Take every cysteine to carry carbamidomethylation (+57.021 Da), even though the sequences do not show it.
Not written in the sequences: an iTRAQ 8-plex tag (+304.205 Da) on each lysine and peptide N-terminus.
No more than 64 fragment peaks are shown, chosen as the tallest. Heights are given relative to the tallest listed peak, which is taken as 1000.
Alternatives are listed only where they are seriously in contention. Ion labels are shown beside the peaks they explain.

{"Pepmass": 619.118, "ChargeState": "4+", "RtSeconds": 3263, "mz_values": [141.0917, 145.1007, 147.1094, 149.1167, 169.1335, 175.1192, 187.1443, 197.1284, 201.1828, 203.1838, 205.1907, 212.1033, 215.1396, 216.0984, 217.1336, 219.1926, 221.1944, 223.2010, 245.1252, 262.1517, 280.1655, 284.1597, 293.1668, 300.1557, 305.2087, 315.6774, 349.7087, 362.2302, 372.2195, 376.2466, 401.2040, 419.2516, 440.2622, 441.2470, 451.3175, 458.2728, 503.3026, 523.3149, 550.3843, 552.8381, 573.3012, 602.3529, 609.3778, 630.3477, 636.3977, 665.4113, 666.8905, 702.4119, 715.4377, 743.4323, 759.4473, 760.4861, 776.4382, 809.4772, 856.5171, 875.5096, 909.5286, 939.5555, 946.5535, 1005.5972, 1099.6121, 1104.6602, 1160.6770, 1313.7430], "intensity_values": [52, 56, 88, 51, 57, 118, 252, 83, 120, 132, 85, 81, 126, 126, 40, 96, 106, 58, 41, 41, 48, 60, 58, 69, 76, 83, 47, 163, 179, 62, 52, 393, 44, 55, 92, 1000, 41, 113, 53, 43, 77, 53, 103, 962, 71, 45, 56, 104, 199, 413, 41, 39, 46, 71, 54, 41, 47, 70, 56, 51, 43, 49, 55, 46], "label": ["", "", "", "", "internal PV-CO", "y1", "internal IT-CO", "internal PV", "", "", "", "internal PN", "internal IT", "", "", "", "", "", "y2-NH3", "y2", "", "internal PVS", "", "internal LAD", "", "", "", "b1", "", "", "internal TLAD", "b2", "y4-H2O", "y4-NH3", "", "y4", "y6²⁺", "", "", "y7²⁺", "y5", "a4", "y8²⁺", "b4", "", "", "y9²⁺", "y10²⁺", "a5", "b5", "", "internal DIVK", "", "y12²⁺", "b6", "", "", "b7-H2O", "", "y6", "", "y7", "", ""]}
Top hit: GGPNIITLADIVKDPVSR
Match probability: 0.99
Theoretical neutral mass: 2472.4525 Da
Intensity explained: 68%
Cleavages seen: 14 of 17
Source protein: Casein kinase II subunit alpha (CSNK2A1, A0A8C2NMK7)
Protein positions: 182-199
Species: Capra hircus
Precursor neutral mass: 2472.443 Da
Residues whose order the peaks leave open: P3-N4, T7-L8, P15-V16

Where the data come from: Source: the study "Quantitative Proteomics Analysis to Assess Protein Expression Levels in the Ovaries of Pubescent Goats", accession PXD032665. The origin of the sample is Capra hircus. Sample details: strain: Anhui white goat; material: ovary; itraq mix: prepubertal and pubertal ovaries. Digestion protease: trypsin. Spectra were acquired on Q Exactive HF.